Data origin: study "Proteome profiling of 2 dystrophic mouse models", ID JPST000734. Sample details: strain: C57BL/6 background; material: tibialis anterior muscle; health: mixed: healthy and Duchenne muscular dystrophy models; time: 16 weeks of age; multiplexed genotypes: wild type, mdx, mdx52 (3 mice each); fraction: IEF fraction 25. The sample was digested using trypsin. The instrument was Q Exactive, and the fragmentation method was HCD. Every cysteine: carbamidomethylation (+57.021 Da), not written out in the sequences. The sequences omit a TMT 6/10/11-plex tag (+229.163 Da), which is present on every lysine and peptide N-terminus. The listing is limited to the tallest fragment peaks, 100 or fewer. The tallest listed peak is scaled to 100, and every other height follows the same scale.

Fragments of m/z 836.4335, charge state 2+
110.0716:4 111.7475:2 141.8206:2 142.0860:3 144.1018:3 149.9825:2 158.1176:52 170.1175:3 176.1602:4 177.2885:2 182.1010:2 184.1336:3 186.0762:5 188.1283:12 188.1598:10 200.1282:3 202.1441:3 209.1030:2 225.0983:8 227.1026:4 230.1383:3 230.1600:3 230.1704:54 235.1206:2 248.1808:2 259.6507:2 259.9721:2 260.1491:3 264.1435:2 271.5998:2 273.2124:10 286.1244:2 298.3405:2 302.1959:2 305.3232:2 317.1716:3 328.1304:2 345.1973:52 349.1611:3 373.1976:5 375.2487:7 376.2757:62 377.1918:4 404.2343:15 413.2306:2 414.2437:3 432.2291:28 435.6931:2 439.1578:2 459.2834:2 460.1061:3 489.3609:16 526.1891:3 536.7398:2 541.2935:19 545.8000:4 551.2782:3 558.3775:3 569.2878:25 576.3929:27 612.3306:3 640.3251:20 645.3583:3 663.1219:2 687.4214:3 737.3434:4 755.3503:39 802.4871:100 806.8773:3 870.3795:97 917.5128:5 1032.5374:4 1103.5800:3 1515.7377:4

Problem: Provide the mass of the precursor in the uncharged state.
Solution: The value is 1670.852 Da, the product of (m/z − 1.00728) and 2.

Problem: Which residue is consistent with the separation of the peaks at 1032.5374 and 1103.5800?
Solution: Gap: 71.0426 | Match: alanine (A) | Residue mass: 71.0371

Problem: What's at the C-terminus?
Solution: That is lysine (K).

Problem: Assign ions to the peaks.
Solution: y1 +K 376.2757, y2 +I 489.3609, y3 +S 576.3929, y5 +PE 802.4871, y6 +D 917.5128, y7 +D 1032.5374, y8 +A 1103.5800, b1 +D 345.1973, b2 +S 432.2291, b3 +H 569.2878, b4 +A 640.3251, b5 +D 755.3503, b6 +D 870.3795, b6(2+) 435.6931, y3-H2O 558.3775, y4-H2O 687.4214, b3-H2O 551.2782, b5-H2O 737.3434, a2 404.2343, a3 541.2935, a4 612.3306, internal HA 209.1030, internal SH 225.0983, internal PE 227.1026, internal HADD 439.1578, Imm-H 110.0716, intact tag 230.1704

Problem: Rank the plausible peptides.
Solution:
* DSHADDPESIK (very high)

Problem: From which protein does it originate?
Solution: Eukaryotic translation initiation factor 4 gamma 3 (Eif4g3, Q80XI3), residues 735 to 745.

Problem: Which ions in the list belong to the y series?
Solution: y1, y2, y3, y5, y6, y7 and y8.